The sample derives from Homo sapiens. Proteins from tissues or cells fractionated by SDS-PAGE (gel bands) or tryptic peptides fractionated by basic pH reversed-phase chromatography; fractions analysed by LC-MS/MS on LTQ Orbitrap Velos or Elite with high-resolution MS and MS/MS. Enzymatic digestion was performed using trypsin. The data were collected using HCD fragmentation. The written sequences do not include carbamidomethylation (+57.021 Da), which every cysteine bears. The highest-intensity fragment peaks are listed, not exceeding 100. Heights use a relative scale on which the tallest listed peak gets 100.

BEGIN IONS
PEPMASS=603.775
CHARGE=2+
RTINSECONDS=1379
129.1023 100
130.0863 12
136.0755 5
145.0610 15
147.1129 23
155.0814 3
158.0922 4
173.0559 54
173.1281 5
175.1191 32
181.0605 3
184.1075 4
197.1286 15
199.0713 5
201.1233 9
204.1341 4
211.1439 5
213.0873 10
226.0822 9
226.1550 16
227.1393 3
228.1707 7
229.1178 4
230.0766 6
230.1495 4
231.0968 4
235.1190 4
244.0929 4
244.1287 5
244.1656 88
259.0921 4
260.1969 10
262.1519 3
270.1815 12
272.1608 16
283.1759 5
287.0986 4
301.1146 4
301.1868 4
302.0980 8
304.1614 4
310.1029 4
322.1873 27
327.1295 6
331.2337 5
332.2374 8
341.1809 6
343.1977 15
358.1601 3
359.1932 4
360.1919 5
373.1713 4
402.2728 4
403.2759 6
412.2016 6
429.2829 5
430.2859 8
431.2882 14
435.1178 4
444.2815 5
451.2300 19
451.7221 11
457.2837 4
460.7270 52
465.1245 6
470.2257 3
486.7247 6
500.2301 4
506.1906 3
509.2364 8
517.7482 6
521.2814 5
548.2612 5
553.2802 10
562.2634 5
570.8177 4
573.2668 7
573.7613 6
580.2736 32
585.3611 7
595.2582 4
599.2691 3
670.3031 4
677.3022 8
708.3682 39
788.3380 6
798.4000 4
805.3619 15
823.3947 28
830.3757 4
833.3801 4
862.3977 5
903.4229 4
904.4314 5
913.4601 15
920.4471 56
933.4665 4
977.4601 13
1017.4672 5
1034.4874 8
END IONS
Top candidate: [+43.0058]-ENPDKEEFR (almost certain)
Modifications: carbamylation on the N-terminus | Matched intensity: 40% | Bonds covered: 8 of 8 | Protein match: Poly(A) polymerase alpha (PAPOLA, P51003) | Protein's organism: Homo sapiens | Measured neutral mass: 1205.535 Da
Explained peaks: a(1)+ (145.0610), y(1)-NH3+ (158.0922), b(1)+ (173.0559), y(1)+ (175.1191), b(2)+ (287.0986), y(2)+ (322.1873), int(NPD) (327.1295), int(PDK) (341.1809), int(DKE) (373.1713), y(6)++ (412.2016), y(3)+ (451.2300), y(7)-H2O++ (451.7221), y(7)++ (460.7270), int(PDKE) (470.2257), y(8)-NH3++ (509.2364), y(8)++ (517.7482), y(4)-H2O+ (562.2634), y(4)+ (580.2736), parent-NH3++ (595.2582), int(PDKEE) (599.2691), y(5)+ (708.3682), y(6)+ (823.3947), y(7)-NH3+ (903.4229), y(7)+ (920.4471), y(8)-NH3+ (1017.4672), y(8)+ (1034.4874)